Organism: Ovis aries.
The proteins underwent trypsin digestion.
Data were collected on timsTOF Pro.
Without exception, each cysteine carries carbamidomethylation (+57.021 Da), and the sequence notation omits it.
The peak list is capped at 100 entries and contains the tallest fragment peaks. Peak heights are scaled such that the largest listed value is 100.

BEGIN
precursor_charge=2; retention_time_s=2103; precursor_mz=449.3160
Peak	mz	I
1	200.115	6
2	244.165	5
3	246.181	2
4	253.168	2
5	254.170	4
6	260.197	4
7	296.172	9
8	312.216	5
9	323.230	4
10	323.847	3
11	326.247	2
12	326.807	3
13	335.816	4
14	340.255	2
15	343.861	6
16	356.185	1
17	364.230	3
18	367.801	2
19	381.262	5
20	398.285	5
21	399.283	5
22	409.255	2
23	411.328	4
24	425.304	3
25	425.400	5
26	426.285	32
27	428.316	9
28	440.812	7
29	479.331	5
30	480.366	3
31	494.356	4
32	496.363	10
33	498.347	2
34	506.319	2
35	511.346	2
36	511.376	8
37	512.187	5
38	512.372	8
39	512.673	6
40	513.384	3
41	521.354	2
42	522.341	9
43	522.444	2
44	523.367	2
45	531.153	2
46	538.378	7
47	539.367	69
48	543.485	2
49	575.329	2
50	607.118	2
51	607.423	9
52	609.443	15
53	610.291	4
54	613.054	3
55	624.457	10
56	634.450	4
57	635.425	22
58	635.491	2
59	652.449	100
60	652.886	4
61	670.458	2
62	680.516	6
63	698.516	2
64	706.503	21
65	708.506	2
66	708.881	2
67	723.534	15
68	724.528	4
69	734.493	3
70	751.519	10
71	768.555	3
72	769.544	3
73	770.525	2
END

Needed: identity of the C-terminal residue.
K = lysine.

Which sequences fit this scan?
(carb)-RIILLVK
Probability correct: 85%
Other possibilities: none of these (15%)

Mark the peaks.
ion	m/z
b1	200.115
y2	246.181
b2-NH3	296.172
a3	398.285
b3-NH3	409.255
b3	426.285
b4-H2O	521.354
b4-NH3	522.341
b4	539.367
a5	624.457
b5-NH3	635.425
b5	652.449
y6	698.516
b6-NH3	734.493
b6	751.519

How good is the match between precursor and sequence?
A theoretical m/z of 449.3158 puts the error at +0.4 ppm.

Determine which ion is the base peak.
Ion b5 is the peak at m/z 652.449: the first 5 residues (RIILL), charge 1+.

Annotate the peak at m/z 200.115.
The ion at m/z 200.115 is b1, corresponding to the first residue (R), charge 1+.

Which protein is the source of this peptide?
6-phosphogluconate dehydrogenase, decarboxylating (PGD, P00349), residues 70 to 76; the same sequence is also encoded elsewhere (other genes: 1).